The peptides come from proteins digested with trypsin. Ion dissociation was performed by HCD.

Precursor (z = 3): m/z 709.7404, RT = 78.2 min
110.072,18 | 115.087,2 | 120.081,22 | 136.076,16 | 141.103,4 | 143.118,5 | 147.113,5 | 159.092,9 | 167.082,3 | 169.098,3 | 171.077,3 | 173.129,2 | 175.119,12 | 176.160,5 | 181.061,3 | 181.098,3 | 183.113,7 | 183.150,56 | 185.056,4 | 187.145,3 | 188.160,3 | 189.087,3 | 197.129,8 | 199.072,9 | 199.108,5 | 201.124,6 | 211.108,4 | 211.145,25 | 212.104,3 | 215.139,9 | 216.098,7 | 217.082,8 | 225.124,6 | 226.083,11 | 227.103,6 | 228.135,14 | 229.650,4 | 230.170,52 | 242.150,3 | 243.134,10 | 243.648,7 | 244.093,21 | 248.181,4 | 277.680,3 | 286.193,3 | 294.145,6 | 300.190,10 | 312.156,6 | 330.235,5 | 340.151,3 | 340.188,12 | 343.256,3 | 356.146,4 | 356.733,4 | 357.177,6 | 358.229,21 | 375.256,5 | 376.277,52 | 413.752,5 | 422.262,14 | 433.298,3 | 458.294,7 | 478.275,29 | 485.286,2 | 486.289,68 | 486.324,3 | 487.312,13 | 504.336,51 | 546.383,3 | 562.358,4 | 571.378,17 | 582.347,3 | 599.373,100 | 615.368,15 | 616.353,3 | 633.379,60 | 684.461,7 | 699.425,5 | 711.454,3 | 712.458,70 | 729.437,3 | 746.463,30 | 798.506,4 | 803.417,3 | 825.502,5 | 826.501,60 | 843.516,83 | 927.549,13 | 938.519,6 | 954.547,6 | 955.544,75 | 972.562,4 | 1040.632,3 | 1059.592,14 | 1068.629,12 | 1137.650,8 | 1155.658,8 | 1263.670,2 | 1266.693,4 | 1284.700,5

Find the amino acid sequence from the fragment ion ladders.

The 3+ precursor at m/z 709.7404 corresponds to a neutral mass of 2126.199 Da.

Starting from water plus a proton (19.018), the y series reads from the C-terminus:
y1 376.277: +357.259 = K(+229.16)
y2 504.336: +128.059 = Q
y3 633.379: +129.043 = E
y4 746.463: +113.084 = L/I
y5 843.516: +97.053 = P
y6 972.562: +129.046 = E
y7 1059.592: +87.030 = S
Beyond the last y ion, up to the whole peptide (MH+): 1067.61 = a gap of unknown composition

Reading from the N-terminal end, the b series starts at a proton (1.007):
b1 358.229: +357.222 = Q with the terminal +229.16
b2 486.289: +128.060 = Q
b3 599.373: +113.084 = L/I
b4 712.458: +113.085 = L/I
b5 826.501: +114.043 = N
b6 955.544: +129.043 = E
b7 1068.629: +113.085 = L/I
b8 1155.658: +87.029 = S
b9 1284.700: +129.042 = E

So the match is [+229.1629]-QQLLNELSEPLEQK[+229.1629], and its mass works out to 2126.199 Da. Caveat: nothing in these steps tells L from I.

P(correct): 99%
Fragment assignments: 376.277 is y1, 504.336 is y2, 633.379 is y3, 746.463 is y4, 843.516 is y5, 422.262 is y5²⁺, 972.562 is y6, 1059.592 is y7, 358.229 is b1, 486.289 is b2, 599.373 is b3, 712.458 is b4, 826.501 is b5, 955.544 is b6, 1068.629 is b7, 1155.658 is b8, 1284.700 is b9, 486.324 is y2-H2O, 487.312 is y2-NH3, 615.368 is y3-H2O, 616.353 is y3-NH3, 729.437 is y4-NH3, 825.502 is y5-H2O, 413.752 is y5-NH3²⁺, 954.547 is y6-H2O, 478.275 is y6-NH3²⁺, 582.347 is b3-NH3, 938.519 is b6-NH3, 1137.650 is b8-H2O, 1266.693 is b9-H2O, 330.235 is a1, 458.294 is a2, 571.378 is a3, 684.461 is a4, 798.506 is a5, 927.549 is a6, 1040.632 is a7, 173.129 is int LS-CO, 183.113 is int LS-H2O, 183.150 is int PL-CO, 189.087 is int SE-CO, 199.072 is int SE-H2O, 199.108 is int EP-CO, 201.124 is int LS, 211.145 is int PL, 215.139 is int EL-CO, 216.098 is int NE-CO, 217.082 is int SE, 225.124 is int EL-H2O, 226.083 is int NE-H2O, 227.103 is int EP, 228.135 is int LN, 242.150 is int QL, 243.134 is int EL, 244.093 is int NE, 340.188 is int EPL, 357.177 is int LNE, 230.170 is intact tag